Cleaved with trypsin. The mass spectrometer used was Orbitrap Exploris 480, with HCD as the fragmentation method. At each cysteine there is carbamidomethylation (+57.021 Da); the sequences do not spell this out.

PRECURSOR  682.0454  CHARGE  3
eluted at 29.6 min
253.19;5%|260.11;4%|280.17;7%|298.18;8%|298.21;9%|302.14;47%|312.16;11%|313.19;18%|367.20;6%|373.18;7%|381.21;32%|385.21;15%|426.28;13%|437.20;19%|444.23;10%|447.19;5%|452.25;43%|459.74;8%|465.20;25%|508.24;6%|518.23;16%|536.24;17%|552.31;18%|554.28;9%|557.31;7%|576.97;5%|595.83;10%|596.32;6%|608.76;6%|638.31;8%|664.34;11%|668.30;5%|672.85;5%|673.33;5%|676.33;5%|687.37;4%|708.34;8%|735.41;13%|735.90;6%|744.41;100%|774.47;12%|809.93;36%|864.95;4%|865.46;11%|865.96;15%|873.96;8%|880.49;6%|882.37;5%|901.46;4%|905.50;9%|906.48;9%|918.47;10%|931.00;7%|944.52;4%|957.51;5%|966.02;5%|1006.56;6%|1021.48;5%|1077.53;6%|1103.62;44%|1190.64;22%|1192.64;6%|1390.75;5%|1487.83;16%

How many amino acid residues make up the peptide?
It has 19 residues.

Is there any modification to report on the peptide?
None to report.

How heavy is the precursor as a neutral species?
Mass (neutral) 2043.114 Da, computed as (m/z − 1.00728) × 3.

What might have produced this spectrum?
IAIQMPSLSPTMTEGKIVK
Chance of being right: 99%
Runners-up: none

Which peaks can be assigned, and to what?
774.47 is y7 | 905.50 is y8 | 1006.56 is y9 | 1103.62 is y10 | 552.31 is y10++ | 1190.64 is y11 | 595.83 is y11++ | 1390.75 is y13 | 1487.83 is y14 | 744.41 is y14++ | 809.93 is y15++ | 873.96 is y16++ | 966.02 is y18++ | 298.21 is b3 | 426.28 is b4 | 557.31 is b5 | 687.37 is y13-NH3++ | 735.41 is y14-H2O++ | 735.90 is y14-NH3++ | 864.95 is y16-H2O++ | 865.46 is y16-NH3++ | 957.51 is y18-NH3++ | 260.11 is int QM | 280.17 is int PSL-H2O | 298.18 is int PSL | 313.19 is int AIQ | 385.21 is int PSLS | 444.23 is int AIQM | 865.96 is y16-NH3++ iso1

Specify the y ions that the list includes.
y7, y8, y9, y10, y11, y13, y14, y15, y16 and y18.

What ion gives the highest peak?
The ion at m/z 744.41 is y14++, corresponding to the last 14 residues (PSLSPTMTEGKIVK), charge 2+.